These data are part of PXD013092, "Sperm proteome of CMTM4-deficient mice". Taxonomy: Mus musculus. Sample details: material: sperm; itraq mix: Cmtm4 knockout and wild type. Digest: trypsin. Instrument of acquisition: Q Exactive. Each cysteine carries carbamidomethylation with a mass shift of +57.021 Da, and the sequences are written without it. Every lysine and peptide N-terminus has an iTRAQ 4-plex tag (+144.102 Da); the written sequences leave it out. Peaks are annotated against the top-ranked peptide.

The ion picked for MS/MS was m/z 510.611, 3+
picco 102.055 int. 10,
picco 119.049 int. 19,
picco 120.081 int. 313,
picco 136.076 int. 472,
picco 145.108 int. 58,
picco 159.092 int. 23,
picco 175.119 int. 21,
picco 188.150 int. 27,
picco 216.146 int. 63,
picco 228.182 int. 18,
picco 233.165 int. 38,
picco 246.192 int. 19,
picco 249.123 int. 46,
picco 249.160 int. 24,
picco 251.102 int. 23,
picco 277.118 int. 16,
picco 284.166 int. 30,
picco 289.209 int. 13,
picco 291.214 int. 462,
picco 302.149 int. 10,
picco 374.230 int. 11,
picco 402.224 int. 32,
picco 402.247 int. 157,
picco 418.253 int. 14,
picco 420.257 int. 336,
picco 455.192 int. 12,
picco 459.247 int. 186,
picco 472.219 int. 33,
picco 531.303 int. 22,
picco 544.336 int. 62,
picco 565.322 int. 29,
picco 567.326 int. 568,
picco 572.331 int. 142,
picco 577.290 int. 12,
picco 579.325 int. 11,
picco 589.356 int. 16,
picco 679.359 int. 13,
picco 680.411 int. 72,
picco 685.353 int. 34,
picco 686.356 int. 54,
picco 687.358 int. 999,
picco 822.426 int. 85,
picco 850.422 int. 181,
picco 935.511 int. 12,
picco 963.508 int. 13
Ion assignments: y1 +K at 291.214 | y2 +E at 420.257 | y3 +F at 567.326 | y3^2 at 284.166 | y4 +L at 680.411 | b1 +A at 216.146 | b2 +W at 402.224 | b3 +G at 459.247 | b4 +L at 572.331 | b5 +D at 687.358 | b6 +Y at 850.422 | b7 +L at 963.508 | y2-H2O at 402.247 | a1 at 188.150 | a2 at 374.230 | a4 at 544.336 | a6 at 822.426 | a7 at 935.511 | int. FE-CO at 249.123 | int. FE at 277.118 | int. WGLD at 472.219 | immonium E at 102.055 | immonium F at 120.081 | immonium Y at 136.076 | immonium W at 159.092 | whole tag at 145.108
Proposed sequence: AWGLDYLFEK, probability 0.99
Formula: C69[13C]6H108N14[15N]2O18; Calculated mass: 1528.8170 Da; Cleavages seen: 9 of 9; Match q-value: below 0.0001; Protein: Thiopurine S-methyltransferase (Tpmt, O55060); Taxon: Mus musculus; Residues the ladder does not order: none